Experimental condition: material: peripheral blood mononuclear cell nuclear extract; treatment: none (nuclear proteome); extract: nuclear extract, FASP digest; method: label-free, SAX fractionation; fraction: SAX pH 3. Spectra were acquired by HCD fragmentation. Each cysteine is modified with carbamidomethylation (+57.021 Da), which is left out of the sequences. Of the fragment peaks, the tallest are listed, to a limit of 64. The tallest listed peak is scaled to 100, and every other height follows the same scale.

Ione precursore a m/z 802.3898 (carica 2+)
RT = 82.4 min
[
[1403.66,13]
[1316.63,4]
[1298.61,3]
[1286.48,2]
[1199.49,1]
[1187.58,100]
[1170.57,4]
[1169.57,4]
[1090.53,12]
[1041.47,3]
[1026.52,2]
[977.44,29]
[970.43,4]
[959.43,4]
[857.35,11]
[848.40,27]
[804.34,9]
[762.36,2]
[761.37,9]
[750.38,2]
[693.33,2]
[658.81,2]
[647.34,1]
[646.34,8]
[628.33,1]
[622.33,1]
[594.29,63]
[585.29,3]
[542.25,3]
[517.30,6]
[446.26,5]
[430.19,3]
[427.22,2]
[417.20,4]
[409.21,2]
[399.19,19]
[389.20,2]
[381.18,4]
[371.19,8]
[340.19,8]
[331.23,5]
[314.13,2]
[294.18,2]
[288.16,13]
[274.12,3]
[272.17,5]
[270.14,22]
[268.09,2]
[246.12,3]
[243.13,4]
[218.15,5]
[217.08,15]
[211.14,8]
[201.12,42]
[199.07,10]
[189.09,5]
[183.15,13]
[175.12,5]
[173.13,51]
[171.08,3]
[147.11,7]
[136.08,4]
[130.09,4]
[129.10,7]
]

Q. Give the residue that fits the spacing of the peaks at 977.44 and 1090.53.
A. The gap amounts to 113.09; the matching residue is leucine or isoleucine (L/I) at residue mass 113.08.

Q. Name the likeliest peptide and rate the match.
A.
#1 SLSEPLESDEADLAK (confident)

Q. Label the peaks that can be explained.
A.
  147.11 y1
  218.15 y2
  331.23 y3
  446.26 y4
  517.30 y5
  646.34 y6
  761.37 y7
  848.40 y8
  977.44 y9
  1090.53 y10
  1187.58 y11
  594.29 y11^2
  1316.63 y12
  658.81 y12^2
  1403.66 y13
  201.12 b2
  288.16 b3
  417.20 b4
  129.10 y1-H2O
  130.09 y1-NH3
  628.33 y6-H2O
  959.43 y9-H2O
  1169.57 y11-H2O
  585.29 y11-H2O^2
  1298.61 y12-H2O
  270.14 b3-H2O
  399.19 b4-H2O
  173.13 a2
  389.20 a4
  183.15 internal PL-CO
  189.09 internal SE-CO
  199.07 internal SE-H2O
  211.14 internal PL
  217.08 internal SE
  243.13 internal LE
  314.13 internal SEP
  340.19 internal EPL
  371.19 internal ADLA
  427.22 internal LSEP
  542.25 internal PLESD

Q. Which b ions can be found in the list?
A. b2, b3 and b4.

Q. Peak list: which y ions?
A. y1, y2, y3, y4, y5, y6, y7, y8, y9, y10, y11, y12 and y13.

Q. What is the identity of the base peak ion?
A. m/z 1187.58 corresponds to y11, i.e. the last 11 residues (PLESDEADLAK), charge 1+.

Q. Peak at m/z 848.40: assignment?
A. The signal at m/z 848.40 is annotated y8: the last 8 residues (SDEADLAK), charge 1+.